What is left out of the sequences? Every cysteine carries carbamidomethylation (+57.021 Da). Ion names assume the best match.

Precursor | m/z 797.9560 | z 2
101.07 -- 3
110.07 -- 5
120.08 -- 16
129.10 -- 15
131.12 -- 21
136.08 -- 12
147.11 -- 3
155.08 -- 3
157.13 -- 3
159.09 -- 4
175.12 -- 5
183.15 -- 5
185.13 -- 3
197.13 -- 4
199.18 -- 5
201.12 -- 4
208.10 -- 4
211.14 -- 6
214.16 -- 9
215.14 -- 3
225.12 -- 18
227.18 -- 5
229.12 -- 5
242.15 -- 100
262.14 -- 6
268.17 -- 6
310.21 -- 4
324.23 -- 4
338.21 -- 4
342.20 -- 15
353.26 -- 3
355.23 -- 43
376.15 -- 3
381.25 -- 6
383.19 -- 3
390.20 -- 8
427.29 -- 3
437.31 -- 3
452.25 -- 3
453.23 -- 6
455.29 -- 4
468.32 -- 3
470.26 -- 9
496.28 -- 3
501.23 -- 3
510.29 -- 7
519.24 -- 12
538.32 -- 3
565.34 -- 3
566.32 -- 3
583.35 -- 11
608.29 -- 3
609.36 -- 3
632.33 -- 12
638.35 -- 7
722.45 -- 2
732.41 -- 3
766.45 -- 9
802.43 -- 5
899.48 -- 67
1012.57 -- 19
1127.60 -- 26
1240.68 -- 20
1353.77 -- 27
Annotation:
  101.07 immonium Q
  155.08 int PG
  183.15 int LP-CO
  199.18 int LL-CO
  201.12 int LD-CO
  211.14 int LP
  214.16 a2
  225.12 b2-NH3
  227.18 int LL
  229.12 int LD
  242.15 b2
  262.14 y2
  268.17 int LPG
  338.21 b3-NH3
  342.20 int LLD
  355.23 b3
  381.25 int LPGI
  383.19 int DLPG
  390.20 y4
  455.29 int LLDL
  468.32 b4
  470.26 int QLLD
  501.23 y5-H2O
  510.29 int PGIIE
  519.24 y5
  565.34 b5-H2O
  566.32 b5-NH3
  583.35 b5
  632.33 y6
  732.41 y14-H2O++
  802.43 y8
  899.48 y9
  1012.57 y10
  1127.60 y11
  1240.68 y12
  1353.77 y13
Candidate sequences:
  IQLLDLPGIIEGAKD (0.99)
Calculated mass: 1593.8978 Da
Precursor error: -0.2 ppm
Bond coverage: 10 of 14
From protein: Developmentally-regulated GTP-binding protein 1 (DRG1, Q9Y295)
Location: 113-127
Taxon: Homo sapiens

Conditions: This sample is of Homo sapiens origin. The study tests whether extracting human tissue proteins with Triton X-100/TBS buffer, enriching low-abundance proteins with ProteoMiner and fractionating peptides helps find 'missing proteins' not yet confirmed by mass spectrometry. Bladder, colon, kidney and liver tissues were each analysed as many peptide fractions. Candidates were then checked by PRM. Sample conditions: material: bladder tissue; method: LC-MS/MS, Q Exactive HF. Fragmentation = HCD.